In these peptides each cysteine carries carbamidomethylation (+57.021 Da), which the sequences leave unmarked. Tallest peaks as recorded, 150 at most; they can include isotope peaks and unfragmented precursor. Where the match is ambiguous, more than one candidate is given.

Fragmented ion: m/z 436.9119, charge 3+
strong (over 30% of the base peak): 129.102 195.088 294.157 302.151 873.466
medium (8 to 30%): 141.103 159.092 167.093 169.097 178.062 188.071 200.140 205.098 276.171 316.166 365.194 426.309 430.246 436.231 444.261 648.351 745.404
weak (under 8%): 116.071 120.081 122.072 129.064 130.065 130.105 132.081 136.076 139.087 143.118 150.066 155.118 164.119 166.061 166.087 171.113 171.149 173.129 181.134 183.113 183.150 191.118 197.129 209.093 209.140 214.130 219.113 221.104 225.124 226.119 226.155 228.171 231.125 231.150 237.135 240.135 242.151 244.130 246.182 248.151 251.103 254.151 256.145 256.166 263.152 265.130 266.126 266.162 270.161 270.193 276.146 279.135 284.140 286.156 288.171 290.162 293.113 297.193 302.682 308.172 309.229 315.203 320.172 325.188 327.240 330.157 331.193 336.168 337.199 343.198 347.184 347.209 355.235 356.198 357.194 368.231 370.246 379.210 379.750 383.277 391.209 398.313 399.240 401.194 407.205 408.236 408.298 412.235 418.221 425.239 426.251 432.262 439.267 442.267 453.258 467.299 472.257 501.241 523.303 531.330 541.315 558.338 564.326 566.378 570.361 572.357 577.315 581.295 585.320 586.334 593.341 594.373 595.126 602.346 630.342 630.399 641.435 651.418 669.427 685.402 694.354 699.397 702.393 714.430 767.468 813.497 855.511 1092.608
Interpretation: GHVAAKPAFKPW
Match probability: 0.99
Modified residues: none
Calculated mass: 1307.7139 Da
Error: -0.0 ppm
Intensity explained: 57%
Backbone bonds with an ion: 9 of 11
Species: Caenorhabditis elegans
Precursor neutral mass: 1307.714 Da
Order not fixed by the main ion series: G1-H2, A5-K6
Fragment matches:
- b2, 195.088
- y2, 302.151
- b3, 294.157
- b4, 365.194
- int. FK, 276.171
- a2, 167.093
- int. PA, 169.097
- int. KPAF, 444.261
- y5-NH3 2+, 316.166
- y6, 745.404
- imm W, 159.092
- y1, 205.098
- int. AK, 200.140
- y3, 430.246
- int. PA-CO, 141.103
- y5, 648.351
- int. VA, 171.113
- imm F, 120.081
- b3-H2O, 276.146
- y4, 577.315
- int. HV-CO, 209.140
- int. VA-CO, 143.118
- int. PAFKP, 541.315
- int. HV, 237.135
- a3, 266.162
- int. AFK, 347.209
- int. KP, 226.155
- a4, 337.199
- y3-H2O, 412.235
- int. HVAA, 379.210
- int. HVA, 308.172
- int. VAA, 242.151
- int. AKP, 297.193
- y2-H2O, 284.140
- int. AF-CO, 191.118
- int. AAKP, 368.231
- b5-H2O, 418.221
- int. AF, 219.113
- b4-H2O, 347.184
- int. VAAK, 370.246
- b6, 564.326
- b7 2+, 331.193

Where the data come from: The sample under study is from Caenorhabditis elegans. Meiotic nuclei isolated from young adults; anti-HA immunoprecipitation of SYP-4::HA, SDS-PAGE, in-gel trypsin or chymotrypsin digestion; nanoLC C18 (HSS T3) coupled to Orbitrap Fusion Lumos, positive mode, data-dependent MS/MS; Mascot search with phospho (STY). Conditions of this sample: strain: syp-4::ha(ie29); gfp::cosa-1(meIs8); genotype: HA-tagged SYP-4, GFP-tagged COSA-1; material: meiotic nuclei from germline; time: young adult (48 hours after L1); medium: peptone-enriched nematode growth medium with E. coli OP50; treatment: bait: anti-HA antibody (SYP-4::HA); extract: anti-HA immunoprecipitation, in-gel digestion. Protease used: chymotrypsin.